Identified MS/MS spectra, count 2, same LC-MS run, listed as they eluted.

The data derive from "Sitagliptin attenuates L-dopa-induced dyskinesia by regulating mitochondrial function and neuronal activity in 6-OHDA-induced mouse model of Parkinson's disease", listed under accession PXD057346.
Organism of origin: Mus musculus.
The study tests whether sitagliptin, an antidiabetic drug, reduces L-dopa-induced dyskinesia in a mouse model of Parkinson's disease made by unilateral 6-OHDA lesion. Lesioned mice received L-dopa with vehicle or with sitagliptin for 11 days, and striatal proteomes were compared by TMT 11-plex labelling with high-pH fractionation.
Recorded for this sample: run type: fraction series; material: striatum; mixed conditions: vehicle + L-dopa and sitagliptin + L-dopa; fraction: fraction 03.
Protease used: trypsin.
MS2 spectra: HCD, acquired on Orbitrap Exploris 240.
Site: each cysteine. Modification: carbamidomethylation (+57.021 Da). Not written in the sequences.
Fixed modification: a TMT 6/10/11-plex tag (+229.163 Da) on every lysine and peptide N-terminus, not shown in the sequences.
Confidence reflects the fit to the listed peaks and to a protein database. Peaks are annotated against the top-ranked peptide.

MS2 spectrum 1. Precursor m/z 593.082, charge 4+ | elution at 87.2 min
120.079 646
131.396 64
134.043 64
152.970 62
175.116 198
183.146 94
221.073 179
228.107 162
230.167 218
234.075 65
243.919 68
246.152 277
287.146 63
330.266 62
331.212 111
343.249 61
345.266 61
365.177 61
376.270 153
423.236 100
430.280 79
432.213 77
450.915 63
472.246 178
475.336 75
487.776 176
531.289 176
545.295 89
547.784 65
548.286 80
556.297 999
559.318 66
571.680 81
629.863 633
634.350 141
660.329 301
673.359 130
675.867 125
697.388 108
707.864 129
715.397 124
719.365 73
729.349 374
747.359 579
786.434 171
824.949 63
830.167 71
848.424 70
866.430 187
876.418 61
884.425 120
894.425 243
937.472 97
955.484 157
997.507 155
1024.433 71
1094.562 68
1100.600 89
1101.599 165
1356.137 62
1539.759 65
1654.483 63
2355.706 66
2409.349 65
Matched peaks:
m/z 175.116: y1
m/z 556.297: y8++
m/z 331.212: b1
m/z 430.280: b2
m/z 559.318: b3
m/z 673.359: b4
m/z 786.434: b5
m/z 629.863: b7++
m/z 884.425: y6-NH3
m/z 997.507: y7-NH3
m/z 1094.562: y8-NH3
m/z 547.784: y8-NH3++
m/z 120.079: imm. F
m/z 230.167: tag ion
m/z 548.286: y8-NH3++ isotope
Candidates:
1) TVENIKDPLFRFFER (0.90)
Chemical formula: C105[13C]8H175N25[15N]2O28
Protein match: Cytoplasmic dynein 1 heavy chain 1 (Dync1h1, Q9JHU4)
Residues the ladder does not order: K6-D7, P8-E14

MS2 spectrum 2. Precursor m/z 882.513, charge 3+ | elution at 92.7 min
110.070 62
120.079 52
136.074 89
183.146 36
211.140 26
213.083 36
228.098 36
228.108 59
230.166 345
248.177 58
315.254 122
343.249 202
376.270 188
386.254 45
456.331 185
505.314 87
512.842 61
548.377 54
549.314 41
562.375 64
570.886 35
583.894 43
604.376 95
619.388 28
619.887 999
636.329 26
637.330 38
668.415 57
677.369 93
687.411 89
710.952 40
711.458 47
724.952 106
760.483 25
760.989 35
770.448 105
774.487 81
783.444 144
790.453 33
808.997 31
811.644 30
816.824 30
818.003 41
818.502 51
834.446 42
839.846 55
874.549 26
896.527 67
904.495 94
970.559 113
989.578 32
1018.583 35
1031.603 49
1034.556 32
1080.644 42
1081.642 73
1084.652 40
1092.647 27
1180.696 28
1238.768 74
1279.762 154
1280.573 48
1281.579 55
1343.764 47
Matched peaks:
m/z 376.270: y1
m/z 505.314: y2
m/z 604.376: y3
m/z 343.249: b1
m/z 456.331: b2
m/z 512.842: b5++
m/z 562.375: b6++
m/z 1238.768: b7
m/z 619.887: b7++
m/z 668.415: b8++
m/z 724.952: b9++
m/z 774.487: b10++
m/z 818.003: b11++
m/z 874.549: b12++
m/z 687.411: y4-CH4SO
m/z 834.446: y5-CH4SO
m/z 1034.556: y7-CH4SO
m/z 1343.764: y10-CH4SO
m/z 808.997: b11-H2O++
m/z 315.254: a1
m/z 183.146: internal LP-CO
m/z 211.140: internal LP
m/z 213.083: internal DP
m/z 783.444: internal PNKVD
m/z 230.166: tag ion
m/z 818.502: b11++ isotope
Candidates:
1) ILPNKVDPLVSLM[Oxidation]M[Oxidation]VEK (0.99)
Chemical formula: C111[13C]12H212N23[15N]3O32S2
Protein match: 26S proteasome regulatory subunit 8 (Psmc5, P62196)
Residues the ladder does not order: P3-K5